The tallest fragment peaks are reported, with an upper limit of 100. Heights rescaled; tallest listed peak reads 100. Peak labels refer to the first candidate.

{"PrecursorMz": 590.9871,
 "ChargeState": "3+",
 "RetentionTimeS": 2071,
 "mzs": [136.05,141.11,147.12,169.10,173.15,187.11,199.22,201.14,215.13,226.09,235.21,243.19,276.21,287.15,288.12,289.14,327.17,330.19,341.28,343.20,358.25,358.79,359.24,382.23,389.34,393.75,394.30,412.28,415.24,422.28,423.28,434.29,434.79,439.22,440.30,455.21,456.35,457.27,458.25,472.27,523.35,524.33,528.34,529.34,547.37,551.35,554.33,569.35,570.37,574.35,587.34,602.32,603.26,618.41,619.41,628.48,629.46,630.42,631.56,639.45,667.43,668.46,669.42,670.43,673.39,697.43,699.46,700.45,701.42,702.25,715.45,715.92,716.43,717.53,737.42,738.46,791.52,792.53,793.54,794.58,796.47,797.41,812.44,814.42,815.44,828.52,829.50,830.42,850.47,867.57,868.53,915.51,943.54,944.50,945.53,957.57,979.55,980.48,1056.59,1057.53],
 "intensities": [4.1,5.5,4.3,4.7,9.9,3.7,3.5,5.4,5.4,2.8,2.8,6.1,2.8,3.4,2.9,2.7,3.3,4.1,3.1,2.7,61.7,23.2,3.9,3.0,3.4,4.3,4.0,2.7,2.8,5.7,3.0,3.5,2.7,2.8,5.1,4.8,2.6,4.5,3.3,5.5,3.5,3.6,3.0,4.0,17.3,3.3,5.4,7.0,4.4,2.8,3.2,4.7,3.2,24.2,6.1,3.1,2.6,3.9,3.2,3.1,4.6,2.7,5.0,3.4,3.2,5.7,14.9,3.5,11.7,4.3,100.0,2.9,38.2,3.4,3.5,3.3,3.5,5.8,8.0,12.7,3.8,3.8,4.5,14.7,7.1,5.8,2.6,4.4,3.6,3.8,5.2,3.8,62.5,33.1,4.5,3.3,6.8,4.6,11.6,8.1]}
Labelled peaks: 147.12 (y1) | 276.21 (y2) | 389.34 (y3) | 547.37 (y5) | 618.41 (y6) | 715.45 (y7) | 358.25 (y7(2+)) | 828.52 (y8) | 957.57 (y9) | 382.23 (b3) | 439.22 (b4) | 602.32 (b5) | 701.42 (b6) | 814.42 (b7) | 943.54 (b8) | 1056.59 (b9) | 697.43 (y7-H2O) | 796.47 (b7-H2O) | 136.05 (imm. Y) | 619.41 (y6 iso1) | 702.25 (b6 iso1) | 815.44 (b7 iso1) | 829.50 (y8 iso1) | 944.50 (b8 iso1) | 1057.53 (b9 iso1)
Call: FPHGYVLEIPAGTLEK
ID confidence: confident, 99%
Modified residues: none | Elemental formula: C84H127N19O23 | Calculated mass: 1769.9352 Da | Mass error: +2.4 ppm | Intensity explained: 52% | Cleavages seen: 12 of 15 | Source protein: NUDIX hydrolase (Nmar_1716, A9A2T5) | Residues: 56-71 | Species: Nitrosopumilus maritimus | Neutral mass: 1769.939 Da

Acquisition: The sample was obtained from Nitrosopumilus maritimus SCM1. Protease for the digest: trypsin. Acquired on Orbitrap Fusion. MS2 resolution: low (0.5 m/z tolerance).